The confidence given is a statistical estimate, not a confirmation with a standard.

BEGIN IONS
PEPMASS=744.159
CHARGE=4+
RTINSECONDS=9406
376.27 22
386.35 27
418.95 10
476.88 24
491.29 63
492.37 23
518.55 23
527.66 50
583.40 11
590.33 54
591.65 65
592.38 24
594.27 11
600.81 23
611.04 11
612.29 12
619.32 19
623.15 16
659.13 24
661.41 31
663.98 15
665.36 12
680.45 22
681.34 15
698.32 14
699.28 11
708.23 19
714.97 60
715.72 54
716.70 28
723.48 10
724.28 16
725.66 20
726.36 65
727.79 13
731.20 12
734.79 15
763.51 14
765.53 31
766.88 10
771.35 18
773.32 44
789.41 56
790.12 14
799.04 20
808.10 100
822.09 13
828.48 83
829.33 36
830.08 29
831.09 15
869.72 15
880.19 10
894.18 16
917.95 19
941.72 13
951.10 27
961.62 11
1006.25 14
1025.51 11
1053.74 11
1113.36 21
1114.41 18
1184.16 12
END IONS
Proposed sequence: [TMT6plex]-GVPQIEVTFDIDAN[Deamidated]GILNVSAVDK[TMT6plex] - 0.90
Chemical formula: C127[13C]8H219N29[15N]2O43
Backbone bonds with an ion: 12 of 23
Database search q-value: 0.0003
Neutral mass: 2972.607 Da
What each peak is: 376.27 = y1, 491.29 = y2, 590.33 = y3, 661.41 = y4, 961.62 = y7, 680.45 = y11(2+), 715.72 = y12(2+), 773.32 = y13(2+), 830.08 = y14(2+), 386.35 = b2, 1053.74 = b8, 808.10 = b13(2+), 894.18 = b15(2+), 763.51 = b12-H2O(2+), 799.04 = b13-H2O(2+), 583.40 = a4, 492.37 = y2 isotope

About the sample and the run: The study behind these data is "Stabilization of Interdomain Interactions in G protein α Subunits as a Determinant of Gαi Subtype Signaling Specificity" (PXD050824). Sample: Homo sapiens. The sample was digested using trypsin. Note that the data were acquired on Orbitrap Fusion with CID fragmentation. Fragments were measured at unit resolution, so match them within 0.5 m/z.